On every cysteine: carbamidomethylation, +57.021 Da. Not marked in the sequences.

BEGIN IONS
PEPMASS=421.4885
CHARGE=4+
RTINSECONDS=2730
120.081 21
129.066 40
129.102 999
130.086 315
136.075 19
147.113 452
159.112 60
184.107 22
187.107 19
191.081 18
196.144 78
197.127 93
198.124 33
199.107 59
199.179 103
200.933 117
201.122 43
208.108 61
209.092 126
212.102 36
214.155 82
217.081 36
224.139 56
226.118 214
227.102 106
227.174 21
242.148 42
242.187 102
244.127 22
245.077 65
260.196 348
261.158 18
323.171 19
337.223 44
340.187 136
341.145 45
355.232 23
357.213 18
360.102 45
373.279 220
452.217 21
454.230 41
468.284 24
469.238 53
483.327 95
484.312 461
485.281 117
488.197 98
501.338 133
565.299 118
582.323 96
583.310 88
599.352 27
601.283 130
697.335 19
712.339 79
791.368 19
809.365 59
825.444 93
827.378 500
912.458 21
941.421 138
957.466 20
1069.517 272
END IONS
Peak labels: 129.102 y1-H2O | 130.086 y1-NH3 | 147.113 y1 | 184.107 int NP-CO | 199.107 int PE-CO | 199.179 int IL-CO | 209.092 int PE-H2O | 212.102 int NP | 214.155 int IQ-CO | 217.081 int DE-CO | 226.118 b2-NH3 | 227.102 int PE | 227.174 int IL | 242.148 int IQ | 242.187 y2-H2O | 244.127 int KD | 245.077 int DE | 260.196 y2 | 323.171 b3-NH3 | 340.187 int PEL | 341.145 int NPE | 355.232 int IQI | 357.213 int LKD | 360.102 int DED | 373.279 y3 | 452.217 b4-NH3 | 454.230 int NPEL | 469.238 b4 | 483.327 y4-H2O | 484.312 y4-NH3 | 488.197 int KDED | 501.338 y4 | 565.299 b5-NH3 | 582.323 b5 | 583.310 int PELKD | 825.444 b7 | 1069.517 b9
Hits:
  KNPELKDEDIQILK | 0.99
PTMs: none
Theoretical neutral mass: 1681.9251 Da
Explained intensity: 74%
Cleavages seen: 8 of 13
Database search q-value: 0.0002
Source protein: Uncharacterized protein LOC413056 (LOC413056, A0A7M7MY60)
Neutral mass: 1681.925 Da
Order not shown by the fragments: K1-E4, K6-D7, E8-D9

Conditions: Source species: Apis mellifera. The proteins had been digested by trypsin. Acquisition instrument: Q Exactive.